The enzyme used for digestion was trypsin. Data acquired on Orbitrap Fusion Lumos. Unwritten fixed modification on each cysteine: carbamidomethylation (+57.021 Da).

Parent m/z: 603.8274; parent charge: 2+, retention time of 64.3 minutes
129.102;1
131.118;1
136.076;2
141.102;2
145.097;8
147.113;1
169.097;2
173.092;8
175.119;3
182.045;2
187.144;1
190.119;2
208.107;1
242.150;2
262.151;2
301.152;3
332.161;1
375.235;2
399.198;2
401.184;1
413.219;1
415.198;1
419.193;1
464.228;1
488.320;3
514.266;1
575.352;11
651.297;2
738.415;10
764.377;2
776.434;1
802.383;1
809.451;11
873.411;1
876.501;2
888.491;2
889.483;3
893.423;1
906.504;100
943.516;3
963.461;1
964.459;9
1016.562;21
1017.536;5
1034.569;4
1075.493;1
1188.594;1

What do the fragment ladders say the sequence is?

The precursor ion (m/z 603.8274, charge 2+) has a neutral mass of 1205.640 Da.

y series read C-terminus first; origin at water plus a proton (19.018):
y1 175.119: +156.101 = R
y2 262.151: +87.032 = S
y3 375.235: +113.084 = L/I
y4 488.320: +113.085 = L/I
y5 575.352: +87.032 = S
y6 738.415: +163.063 = Y
y7 809.451: +71.036 = A
y8 906.504: +97.053 = P
y9 1034.569: +128.065 = Q
Whole peptide (MH+) minus the last y ion: 172.08 = perhaps A + T (order unknown)

b ladder (N-terminus first), start = proton (1.007):
b2 173.092: +172.085 = perhaps A + T (order unknown)
b3 301.152: +128.060 = Q

Result: [172.085 Da]QPAYSLLSR, incomplete where a mass is shown. Each L may be isoleucine.

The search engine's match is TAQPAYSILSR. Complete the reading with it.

TA accounts for the 172.085 gap (calc. 172.085).
Peptide mass: 1205.640 Da (calculated).

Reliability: 0.99
Explained peaks:
m/z 136.08: imm(Y)
m/z 141.10: int. PA-CO
m/z 145.10: a2
m/z 169.10: int. PA
m/z 173.09: b2
m/z 175.12: y1
m/z 262.15: y2
m/z 301.15: b3
m/z 332.16: int. PAY
m/z 375.24: y3
m/z 419.19: int. PAYS
m/z 488.32: y4
m/z 575.35: y5
m/z 738.42: y6
m/z 809.45: y7
m/z 888.49: y8-H2O
m/z 889.48: y8-NH3
m/z 906.50: y8
m/z 1016.56: y9-H2O
m/z 1017.54: y9-NH3
m/z 1034.57: y9